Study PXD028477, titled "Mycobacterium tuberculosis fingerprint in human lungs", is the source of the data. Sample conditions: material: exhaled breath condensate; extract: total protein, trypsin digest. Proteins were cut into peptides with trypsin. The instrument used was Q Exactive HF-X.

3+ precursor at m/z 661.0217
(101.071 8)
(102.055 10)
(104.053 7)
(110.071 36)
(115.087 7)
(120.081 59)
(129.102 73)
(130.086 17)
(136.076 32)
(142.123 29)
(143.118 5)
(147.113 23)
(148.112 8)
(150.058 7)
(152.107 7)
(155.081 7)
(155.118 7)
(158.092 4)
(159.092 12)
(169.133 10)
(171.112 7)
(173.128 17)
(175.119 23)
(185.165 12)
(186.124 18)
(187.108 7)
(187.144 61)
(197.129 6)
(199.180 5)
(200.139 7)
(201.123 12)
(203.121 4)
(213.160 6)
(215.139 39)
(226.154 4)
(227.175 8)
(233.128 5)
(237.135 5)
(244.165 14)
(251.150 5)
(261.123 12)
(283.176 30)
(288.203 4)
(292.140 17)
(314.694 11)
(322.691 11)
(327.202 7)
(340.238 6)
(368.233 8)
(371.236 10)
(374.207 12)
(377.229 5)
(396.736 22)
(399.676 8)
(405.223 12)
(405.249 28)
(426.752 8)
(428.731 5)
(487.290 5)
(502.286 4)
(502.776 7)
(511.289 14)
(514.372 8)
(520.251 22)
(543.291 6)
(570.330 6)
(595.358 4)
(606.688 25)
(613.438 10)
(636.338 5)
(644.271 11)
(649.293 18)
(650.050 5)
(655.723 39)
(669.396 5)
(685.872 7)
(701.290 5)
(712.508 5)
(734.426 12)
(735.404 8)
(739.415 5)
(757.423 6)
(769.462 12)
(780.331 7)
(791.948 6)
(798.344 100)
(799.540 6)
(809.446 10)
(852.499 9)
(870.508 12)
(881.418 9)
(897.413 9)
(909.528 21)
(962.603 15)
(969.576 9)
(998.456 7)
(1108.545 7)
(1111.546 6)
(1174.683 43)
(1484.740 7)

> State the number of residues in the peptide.
It contains 18 residues.

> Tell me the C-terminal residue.
Methionine, written M.

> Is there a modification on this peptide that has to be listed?
No, there is none to report.

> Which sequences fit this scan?
ITPGKPYILTVPGHLDEM - almost certain, 99%

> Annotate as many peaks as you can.
102.055: Imm-E | 104.053: Imm-M | 110.071: Imm-H | 136.076: Imm-Y | 150.058: y1 | 187.144: a2 | 197.129: b2-18 | 215.139: b2 | 283.176: internal PGK | 292.140: internal PGH | 374.207: internal PYI | 399.676: y7(2+) | 405.223: internal PGHL | 426.752: b8-18(2+) | 487.290: internal PYIL | 520.251: internal PGHLD | 543.291: internal PGKPY | 644.271: y5 | 649.293: internal PGHLDE | 669.396: b13(2+) | 701.290: y6 | 739.415: b7-18 | 757.423: b7 | 780.331: y7-18 | 798.344: y7 | 852.499: b8-18 | 870.508: b8 | 897.413: y8 | 998.456: y9 | 1111.546: y10 | 1484.740: y13

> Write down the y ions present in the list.
y1, y5, y6, y7, y8, y9, y10 and y13.

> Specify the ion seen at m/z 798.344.
m/z 798.344: y7, the last 7 residues (PGHLDEM), charge 1+.

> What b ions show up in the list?
b2, b7, b8 and b13.